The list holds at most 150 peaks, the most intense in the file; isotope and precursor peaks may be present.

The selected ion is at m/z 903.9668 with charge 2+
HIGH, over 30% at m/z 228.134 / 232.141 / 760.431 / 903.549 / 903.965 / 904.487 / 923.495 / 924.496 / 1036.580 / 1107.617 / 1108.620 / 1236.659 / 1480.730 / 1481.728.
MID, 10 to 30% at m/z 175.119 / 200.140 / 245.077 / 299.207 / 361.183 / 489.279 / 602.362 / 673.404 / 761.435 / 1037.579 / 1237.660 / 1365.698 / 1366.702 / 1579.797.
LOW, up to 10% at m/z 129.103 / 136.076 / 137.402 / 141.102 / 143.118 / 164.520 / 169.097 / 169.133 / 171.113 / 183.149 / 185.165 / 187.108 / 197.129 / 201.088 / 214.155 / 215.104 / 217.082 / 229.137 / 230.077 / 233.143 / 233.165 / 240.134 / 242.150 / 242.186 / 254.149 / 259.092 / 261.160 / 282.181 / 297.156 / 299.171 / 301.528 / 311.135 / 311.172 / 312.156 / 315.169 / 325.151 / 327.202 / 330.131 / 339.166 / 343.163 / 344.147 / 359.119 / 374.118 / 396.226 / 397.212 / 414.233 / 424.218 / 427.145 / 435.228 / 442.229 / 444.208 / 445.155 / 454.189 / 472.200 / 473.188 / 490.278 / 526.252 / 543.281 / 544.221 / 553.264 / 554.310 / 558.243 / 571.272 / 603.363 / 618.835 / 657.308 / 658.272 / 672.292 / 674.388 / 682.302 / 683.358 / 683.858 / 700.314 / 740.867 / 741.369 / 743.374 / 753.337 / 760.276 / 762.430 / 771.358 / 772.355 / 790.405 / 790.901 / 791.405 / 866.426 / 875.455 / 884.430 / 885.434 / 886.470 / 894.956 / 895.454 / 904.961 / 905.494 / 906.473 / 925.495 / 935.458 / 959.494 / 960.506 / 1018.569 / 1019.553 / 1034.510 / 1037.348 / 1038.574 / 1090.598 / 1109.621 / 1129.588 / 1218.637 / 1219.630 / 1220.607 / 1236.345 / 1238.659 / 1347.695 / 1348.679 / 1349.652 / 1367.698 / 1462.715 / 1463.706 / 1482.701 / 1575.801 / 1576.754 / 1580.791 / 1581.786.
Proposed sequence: GGIVDEEALYSALKEGR
Probability: 99%
Molecular formula: C78H127N21O28
Precursor error: +1.7 ppm
Intensity explained: 78%
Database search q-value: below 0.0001
Neutral mass: 1805.919 Da
Order not fixed by the main ion series: G2-I3
Annotated peaks:
- 136.076: Y immonium
- 143.118: internal GI-CO
- 171.113: internal GI
- 175.119: y1
- 187.108: internal VD-CO
- 200.140: a3
- 201.088: internal EA
- 215.104: internal VD
- 217.082: internal DE-CO
- 228.134: b3
- 229.137: b3 M+1
- 232.141: y2
- 233.143: y2 M+1
- 242.186: internal LK
- 245.077: internal DE
- 259.092: internal EE
- 297.156: internal KEG-H2O
- 299.207: a4
- 315.169: internal KEG
- 327.202: b4
- 330.131: internal EEA
- 344.147: internal VDE
- 361.183: y3
- 374.118: internal DEE
- 414.233: a5
- 424.218: b5-H2O
- 442.229: b5
- 445.155: internal DEEA
- 473.188: internal VDEE
- 489.279: y4
- 490.278: y4 M+1
- 543.281: a6
- 553.264: b6-H2O
- 554.310: y10²⁺
- 571.272: b6
- 602.362: y5
- 603.363: y5 M+1
- 618.835: y11²⁺
- 673.404: y6
- 682.302: b7-H2O
- 683.358: y12²⁺
- 683.858: y12²⁺ M+1
- 700.314: b7
- 740.867: y13²⁺
- 741.369: y13²⁺ M+1
- 753.337: b8-H2O
- 760.431: y7
- 761.435: y7 M+1
- 771.358: b8
- 772.355: b8 M+1
- 790.405: y14²⁺
- 790.901: y14²⁺ M+1
- 791.405: y14²⁺ M+2
- 866.426: b9-H2O
- 875.455: y16²⁺
- 884.430: b9
- 885.434: b9 M+1
- 894.956: p-H2O²⁺
- 895.454: p-H2O²⁺ M+1
- 903.965: p²⁺
- 906.473: y8-NH3
- 923.495: y8
- 924.496: y8 M+1
- 925.495: y8 M+2
- 1018.569: y9-H2O
- 1019.553: y9-NH3
- 1036.580: y9
- 1037.579: y9 M+1
- 1038.574: y9 M+2
- 1090.598: y10-NH3
- 1107.617: y10
- 1108.620: y10 M+1
- 1109.621: y10 M+2
- 1219.630: y11-NH3
- 1236.659: y11
- 1237.660: y11 M+1
- 1238.659: y11 M+2
- 1347.695: y12-H2O
- 1348.679: y12-NH3
- 1365.698: y12
- 1366.702: y12 M+1
- 1367.698: y12 M+2
- 1462.715: y13-H2O
- 1463.706: y13-NH3
- 1480.730: y13
- 1481.728: y13 M+1
- 1575.801: b15
- 1579.797: y14
- 1580.791: y14 M+1
- 1581.786: y14 M+2

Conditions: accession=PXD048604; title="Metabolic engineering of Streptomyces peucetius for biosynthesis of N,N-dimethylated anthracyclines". Organism of origin: Streptomyces peucetius subsp. caesius. The digest was prepared with trypsin. The measurements used Q Exactive HF as the mass spectrometer and HCD for fragmentation.